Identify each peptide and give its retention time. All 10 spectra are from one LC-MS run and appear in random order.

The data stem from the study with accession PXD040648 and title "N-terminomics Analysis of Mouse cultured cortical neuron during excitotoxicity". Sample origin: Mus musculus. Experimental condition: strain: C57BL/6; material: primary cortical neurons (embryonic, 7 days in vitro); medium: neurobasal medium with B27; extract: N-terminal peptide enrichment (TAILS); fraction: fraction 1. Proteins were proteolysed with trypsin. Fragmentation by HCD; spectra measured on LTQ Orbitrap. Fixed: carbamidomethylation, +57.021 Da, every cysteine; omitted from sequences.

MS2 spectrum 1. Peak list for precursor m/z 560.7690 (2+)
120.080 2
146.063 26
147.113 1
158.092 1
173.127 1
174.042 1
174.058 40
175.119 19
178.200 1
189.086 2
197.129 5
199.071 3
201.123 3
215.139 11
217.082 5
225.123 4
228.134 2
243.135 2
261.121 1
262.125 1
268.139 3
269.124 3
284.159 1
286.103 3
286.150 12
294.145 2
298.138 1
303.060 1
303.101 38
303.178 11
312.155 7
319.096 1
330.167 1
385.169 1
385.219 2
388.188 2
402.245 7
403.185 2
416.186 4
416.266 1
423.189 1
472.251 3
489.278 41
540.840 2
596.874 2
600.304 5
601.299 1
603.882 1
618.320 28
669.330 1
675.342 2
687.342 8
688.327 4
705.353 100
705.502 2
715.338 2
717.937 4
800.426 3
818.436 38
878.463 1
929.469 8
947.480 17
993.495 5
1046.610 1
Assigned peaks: 175.119: y1 +R, 303.178: y2 +Q, 402.245: y3 +V, 489.278: y4 +S, 618.320: y5 +E, 705.353: y6 +S, 818.436: y7 +L, 947.480: y8 +E, 174.058: b1 +(ac)-M, 303.101: b2 +E, 416.186: b3 +L, 158.092: y1-17, 286.150: y2-17, 385.219: y3-17, 472.251: y4-17, 600.304: y5-18, 601.299: y5-17, 687.342: y6-18, 688.327: y6-17, 800.426: y7-18, 929.469: y8-18, 146.063: a1, 388.188: a3, 173.127: int(LS-28), 189.086: int(SE-28), 199.071: int(SE-18), 201.123: int(LS), 215.139: int(EL-28), 217.082: int(SE), 225.123: int(EL-18), 228.134: int(VQ), 243.135: int(EL), 312.155: int(ELS-18), 330.167: int(ELS), 403.185: int(SESV)
Peptide: (ac)-MELSESVQR
Reliability: 99%
tR = 77.5 min

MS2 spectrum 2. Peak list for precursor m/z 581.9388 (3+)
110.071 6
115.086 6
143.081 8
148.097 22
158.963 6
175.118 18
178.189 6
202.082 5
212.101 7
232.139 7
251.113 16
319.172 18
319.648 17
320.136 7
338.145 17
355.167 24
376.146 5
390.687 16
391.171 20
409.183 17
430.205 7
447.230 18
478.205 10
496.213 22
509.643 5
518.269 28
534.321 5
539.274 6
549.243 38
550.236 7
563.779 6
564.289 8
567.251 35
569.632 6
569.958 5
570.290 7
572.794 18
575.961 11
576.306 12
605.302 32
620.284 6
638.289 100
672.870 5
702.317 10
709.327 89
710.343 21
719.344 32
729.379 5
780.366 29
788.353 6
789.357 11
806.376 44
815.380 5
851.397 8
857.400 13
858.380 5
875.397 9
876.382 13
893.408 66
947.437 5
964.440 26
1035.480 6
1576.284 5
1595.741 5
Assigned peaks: 175.118: y1 +R, 232.139: y2 +G, 319.172: y3 +S, 447.230: y4 +Q, 518.269: y5 +A, 605.302: y6 +S, 719.344: y7 +N, 806.376: y8 +S, 893.408: y9 +S, 964.440: y10 +A, 1035.480: y11 +A, 251.113: b2 +(ac)-AH, 338.145: b3 +S, 409.183: b4 +A, 496.213: b5 +S, 567.251: b6 +A, 638.289: b7 +A, 319.648: b7^2+, 709.327: b8 +A, 355.167: b8^2+, 780.366: b9 +A, 390.687: b9^2+, 851.397: b10 +A, 430.205: y4-17, 702.317: y7-17, 789.357: y8-17, 875.397: y9-18, 876.382: y9-17, 320.136: b3-18, 391.171: b4-18, 478.205: b5-18, 549.243: b6-18, 620.284: b7-18, 115.086: int(AA-28), 143.081: int(AA), 202.082: int(SN), 376.146: int(SSNS), 110.071: immonium H
Peptide: (ac)-AHSASAAAAASSNSAQSGR
Reliability: 99%
tR = 29.9 min

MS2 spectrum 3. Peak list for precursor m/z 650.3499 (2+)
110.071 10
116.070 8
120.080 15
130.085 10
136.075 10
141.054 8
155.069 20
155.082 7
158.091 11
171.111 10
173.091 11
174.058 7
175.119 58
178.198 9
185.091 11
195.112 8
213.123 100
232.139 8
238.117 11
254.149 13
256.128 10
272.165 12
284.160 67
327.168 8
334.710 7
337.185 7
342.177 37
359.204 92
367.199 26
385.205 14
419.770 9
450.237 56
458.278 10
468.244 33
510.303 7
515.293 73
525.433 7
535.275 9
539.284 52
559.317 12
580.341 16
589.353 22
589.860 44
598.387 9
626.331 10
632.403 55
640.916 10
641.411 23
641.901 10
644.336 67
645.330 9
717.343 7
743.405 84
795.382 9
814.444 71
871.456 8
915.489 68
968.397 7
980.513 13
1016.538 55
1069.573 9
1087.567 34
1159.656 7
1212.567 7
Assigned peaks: 175.119: y1 +R, 359.204: y3 +PS, 515.293: y5 +GV, 644.336: y6 +E, 743.405: y7 +V, 814.444: y8 +A, 915.489: y9 +T, 1016.538: y10 +T, 1087.567: y11 +A, 213.123: b2 +(ac)-AV, 284.160: b3 +A, 385.205: b4 +T, 158.091: y1-17, 342.177: y3-17, 626.331: y6-18, 1069.573: y11-18, 195.112: b2-18, 367.199: b4-18, 468.244: b5-18, 539.284: b6-18, 155.082: int(AT-18), 171.111: int(VA), 173.091: int(AT), 185.091: int(PS), 254.149: int(GVP)
Peptide: (ac)-AVATTAVEGVPSR
Reliability: 99%
tR = 78.2 min

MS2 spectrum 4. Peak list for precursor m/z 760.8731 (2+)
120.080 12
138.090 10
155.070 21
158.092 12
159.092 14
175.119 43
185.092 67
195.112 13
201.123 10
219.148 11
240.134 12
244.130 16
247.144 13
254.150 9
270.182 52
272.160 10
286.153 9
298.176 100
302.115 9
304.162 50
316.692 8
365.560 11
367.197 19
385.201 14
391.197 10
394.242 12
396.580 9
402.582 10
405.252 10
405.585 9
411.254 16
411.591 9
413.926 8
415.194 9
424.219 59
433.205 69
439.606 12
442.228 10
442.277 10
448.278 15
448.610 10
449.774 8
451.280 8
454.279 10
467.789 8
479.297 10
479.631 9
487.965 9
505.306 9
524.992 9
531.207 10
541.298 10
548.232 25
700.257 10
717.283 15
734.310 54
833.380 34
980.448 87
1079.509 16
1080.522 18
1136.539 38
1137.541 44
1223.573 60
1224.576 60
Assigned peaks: 175.119: y1 +R, 304.162: y2 +E, 433.205: y3 +E, 548.232: y4 +D, 734.310: y5 +W, 833.380: y6 +V, 980.448: y7 +F, 1079.509: y8 +V, 1136.539: y9 +G, 1223.573: y10 +S, 185.092: b2 +(ac)-AA, 298.176: b3 +L, 442.228: b5 +SG, 541.298: b6 +V, 158.092: y1-17, 286.153: y2-18, 415.194: y3-18, 531.207: y4-17, 717.283: y5-17, 367.197: b4-18, 424.219: b5-18, 270.182: a3, 201.123: int(LS), 219.148: int(VF-28), 244.130: int(SGV), 247.144: int(VF), 254.150: int(ALS-18), 272.160: int(ALS), 302.115: int(WD), 391.197: int(SGVF), 120.080: immonium F, 159.092: immonium W, 1080.522: y8 iso1, 1137.541: y9 iso1, 1224.576: y10 iso1
Peptide: (ac)-AALSGVFVWDEER
Reliability: 99%
tR = 112.1 min

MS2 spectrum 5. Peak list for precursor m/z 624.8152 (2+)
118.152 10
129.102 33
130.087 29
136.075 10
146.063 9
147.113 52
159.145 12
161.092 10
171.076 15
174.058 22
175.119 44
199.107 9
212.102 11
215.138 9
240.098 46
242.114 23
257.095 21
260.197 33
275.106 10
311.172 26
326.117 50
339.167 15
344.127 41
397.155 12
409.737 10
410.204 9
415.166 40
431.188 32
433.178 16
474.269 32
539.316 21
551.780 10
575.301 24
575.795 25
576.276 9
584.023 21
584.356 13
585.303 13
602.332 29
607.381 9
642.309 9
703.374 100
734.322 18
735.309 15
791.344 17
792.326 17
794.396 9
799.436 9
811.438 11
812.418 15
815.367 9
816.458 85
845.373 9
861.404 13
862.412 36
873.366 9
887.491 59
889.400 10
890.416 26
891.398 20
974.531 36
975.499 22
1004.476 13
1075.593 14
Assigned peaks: 175.119: y1 +R, 474.269: y4 +GLE, 602.332: y5 +Q, 703.374: y6 +T, 816.458: y7 +L, 887.491: y8 +A, 974.531: y9 +S, 174.058: b1 +(ac)-M, 275.106: b2 +T, 433.178: b4 +SA, 585.303: y5-17, 799.436: y7-17, 257.095: b2-18, 344.127: b3-18, 415.166: b4-18, 815.367: b8-17, 146.063: a1, 215.138: int(LT)
Peptide: (ac)-MTSALTQGLER
Reliability: 99%
tR = 100.3 min

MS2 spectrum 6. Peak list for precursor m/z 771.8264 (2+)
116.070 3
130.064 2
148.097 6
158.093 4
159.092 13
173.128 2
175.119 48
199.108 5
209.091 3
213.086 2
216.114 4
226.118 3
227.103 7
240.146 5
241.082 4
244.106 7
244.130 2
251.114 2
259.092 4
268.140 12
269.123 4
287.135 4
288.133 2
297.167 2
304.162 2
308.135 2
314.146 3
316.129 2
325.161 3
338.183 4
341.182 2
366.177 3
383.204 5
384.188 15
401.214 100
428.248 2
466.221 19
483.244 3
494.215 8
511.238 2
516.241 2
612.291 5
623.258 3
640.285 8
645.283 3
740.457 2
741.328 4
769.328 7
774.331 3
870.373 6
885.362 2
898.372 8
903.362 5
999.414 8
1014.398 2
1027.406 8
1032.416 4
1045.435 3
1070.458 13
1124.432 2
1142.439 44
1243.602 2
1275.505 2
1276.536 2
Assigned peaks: 175.119: y1 +R, 304.162: y2 +E, 401.214: y3 +P, 516.241: y4 +D, 645.283: y5 +E, 774.331: y6 +E, 903.362: y7 +E, 1032.416: y8 +E, 1275.505: y10 +GW, 268.140: b2 +(pyro)-QR, 325.161: b3 +G, 511.238: b4 +W, 640.285: b5 +E, 769.328: b6 +E, 898.372: b7 +E, 1027.406: b8 +E, 1142.439: b9 +D, 158.093: y1-17, 287.135: y2-17, 383.204: y3-18, 384.188: y3-17, 885.362: y7-18, 1014.398: y8-18, 251.114: b2-17, 308.135: b3-17, 494.215: b4-17, 623.258: b5-17, 1124.432: b9-18, 240.146: a2, 297.167: a3, 483.244: a4, 612.291: a5, 741.328: a6, 870.373: a7, 999.414: a8, 199.108: int(PE-28), 209.091: int(PE-18), 213.086: int(DP), 216.114: int(GW-28), 227.103: int(PE), 241.082: int(EE-18), 244.106: int(GW), 259.092: int(EE), 288.133: int(WE-28), 316.129: int(WE), 159.092: immonium W
Peptide: (pyro)-QRGWEEEEDPER
Reliability: 99%
tR = 48.9 min

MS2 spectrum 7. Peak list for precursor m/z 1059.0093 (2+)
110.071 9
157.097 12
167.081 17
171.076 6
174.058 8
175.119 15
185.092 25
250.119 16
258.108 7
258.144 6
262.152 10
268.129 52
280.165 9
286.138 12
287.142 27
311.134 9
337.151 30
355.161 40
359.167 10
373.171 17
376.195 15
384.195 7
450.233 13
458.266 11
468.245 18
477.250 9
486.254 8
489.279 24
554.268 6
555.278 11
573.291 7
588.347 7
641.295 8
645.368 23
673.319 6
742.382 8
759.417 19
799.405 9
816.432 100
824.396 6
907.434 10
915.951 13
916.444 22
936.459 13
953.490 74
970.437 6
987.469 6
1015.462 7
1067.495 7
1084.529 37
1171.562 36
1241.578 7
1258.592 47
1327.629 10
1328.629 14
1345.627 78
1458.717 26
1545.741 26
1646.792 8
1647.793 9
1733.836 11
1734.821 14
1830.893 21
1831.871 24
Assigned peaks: 175.119: y1 +R, 262.152: y2 +S, 376.195: y3 +N, 489.279: y4 +L, 588.347: y5 +V, 645.368: y6 +G, 759.417: y7 +N, 816.432: y8 +G, 953.490: y9 +H, 1084.529: y10 +M, 1171.562: y11 +S, 1258.592: y12 +S, 1345.627: y13 +S, 673.319: y13^2+, 1458.717: y14 +L, 1545.741: y15 +S, 1646.792: y16 +T, 1733.836: y17 +S, 1830.893: y18 +P, 915.951: y18^2+, 174.058: b1 +(ac)-M, 287.142: b2 +L, 384.195: b3 +P, 359.167: y3-17, 742.382: y7-17, 799.405: y8-17, 936.459: y9-17, 1067.495: y10-17, 1241.578: y12-17, 1327.629: y13-18, 907.434: y18-17^2+, 554.268: b5-18, 641.295: b6-18, 157.097: int(GV), 167.081: int(PS-18), 185.092: int(PS), 268.129: int(PST-18), 286.138: int(PST), 373.171: int(PSTS), 486.254: int(PSTSL), 573.291: int(PSTSLS), 110.071: immonium H, 1328.629: y13-18 iso1, 1647.793: y16 iso1
Peptide: (ac)-MLPSTSLSSSMHGNGVLNSR
Reliability: 99%
tR = 94.1 min

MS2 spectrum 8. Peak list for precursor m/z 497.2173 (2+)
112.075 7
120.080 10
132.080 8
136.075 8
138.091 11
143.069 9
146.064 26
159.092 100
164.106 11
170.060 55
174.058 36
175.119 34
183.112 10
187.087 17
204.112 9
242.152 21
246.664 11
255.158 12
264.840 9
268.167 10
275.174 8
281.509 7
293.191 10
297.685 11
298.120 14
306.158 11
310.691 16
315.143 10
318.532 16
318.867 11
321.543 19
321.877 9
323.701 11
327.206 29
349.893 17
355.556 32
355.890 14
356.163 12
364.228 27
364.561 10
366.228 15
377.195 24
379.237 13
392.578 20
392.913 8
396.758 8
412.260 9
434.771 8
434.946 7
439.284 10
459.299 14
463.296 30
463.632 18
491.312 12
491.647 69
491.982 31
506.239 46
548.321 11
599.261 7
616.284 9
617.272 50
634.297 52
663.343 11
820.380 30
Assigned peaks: 175.119: y1 +R, 306.158: y2 +M, 377.195: y3 +A, 506.239: y4 +E, 634.297: y5 +Q, 820.380: y6 +W, 174.058: b1 +(ac)-M, 616.284: y5-18, 617.272: y5-17, 146.064: a1, 159.092: immonium W
Peptide: (ac)-MWQEAMR
Reliability: 99%
tR = 95.0 min

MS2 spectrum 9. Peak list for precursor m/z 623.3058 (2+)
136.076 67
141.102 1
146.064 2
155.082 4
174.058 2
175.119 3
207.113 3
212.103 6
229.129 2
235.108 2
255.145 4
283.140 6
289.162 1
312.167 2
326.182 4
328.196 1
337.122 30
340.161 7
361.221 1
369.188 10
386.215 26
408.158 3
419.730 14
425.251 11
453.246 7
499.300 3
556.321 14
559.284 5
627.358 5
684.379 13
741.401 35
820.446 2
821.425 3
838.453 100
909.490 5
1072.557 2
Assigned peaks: 175.119: y1 +R, 289.162: y3 +GG, 386.215: y4 +P, 499.300: y5 +L, 556.321: y6 +G, 627.358: y7 +A, 684.379: y8 +G, 741.401: y9 +G, 838.453: y10 +P, 419.730: y10^2+, 909.490: y11 +A, 1072.557: y12 +Y, 174.058: b1 +(ac)-M, 337.122: b2 +Y, 408.158: b3 +A, 369.188: y4-17, 821.425: y10-17, 146.064: a1, 155.082: int(PG), 207.113: int(YA-28), 212.103: int(PGG), 235.108: int(YA), 283.140: int(APGG), 340.161: int(PGGAG), 453.246: int(PGGAGL), 136.076: immonium Y
Peptide: (ac)-MYAPGGAGLPGGR
Reliability: 99%
tR = 88.4 min

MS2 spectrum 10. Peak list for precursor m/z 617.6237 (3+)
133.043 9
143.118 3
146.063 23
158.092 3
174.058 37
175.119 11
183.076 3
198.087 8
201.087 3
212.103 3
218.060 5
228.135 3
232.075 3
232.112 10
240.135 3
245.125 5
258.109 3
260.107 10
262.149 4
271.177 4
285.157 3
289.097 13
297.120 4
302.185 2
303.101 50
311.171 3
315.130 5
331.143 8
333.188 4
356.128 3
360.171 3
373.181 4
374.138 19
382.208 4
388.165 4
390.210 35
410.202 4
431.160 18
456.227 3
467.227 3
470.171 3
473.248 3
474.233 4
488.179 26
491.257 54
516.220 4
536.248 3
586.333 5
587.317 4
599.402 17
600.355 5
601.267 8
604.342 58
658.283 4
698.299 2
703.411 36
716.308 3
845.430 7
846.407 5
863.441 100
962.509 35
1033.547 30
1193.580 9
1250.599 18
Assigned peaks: 175.119: y1 +R, 262.149: y2 +S, 333.188: y3 +A, 390.210: y4 +G, 491.257: y5 +T, 604.342: y6 +L, 703.411: y7 +V, 863.441: y8 +C, 962.509: y9 +V, 1033.547: y10 +A, 1193.580: y11 +C, 1250.599: y12 +G, 174.058: b1 +(ac)-M, 303.101: b2 +E, 374.138: b3 +A, 431.160: b4 +G, 488.179: b5 +G, 601.267: b6 +L, 658.283: b7 +G, 158.092: y1-17, 245.125: y2-17, 373.181: y4-17, 473.248: y5-18, 474.233: y5-17, 586.333: y6-18, 587.317: y6-17, 845.430: y8-18, 846.407: y8-17, 356.128: b3-18, 470.171: b5-18, 146.063: a1, 183.076: int(EA-18), 201.087: int(EA), 218.060: int(GC), 228.135: int(GGL), 232.075: int(CA), 232.112: int(VC-28), 258.109: int(EAG), 260.107: int(VC), 285.157: int(GGLG), 289.097: int(GCA), 315.130: int(EAGG), 331.143: int(LGC), 388.165: int(GLGC), 133.043: immonium C(cam)
Peptide: (ac)-MEAGGLGCAVCVLTGASR
Reliability: 99%
tR = 110.5 min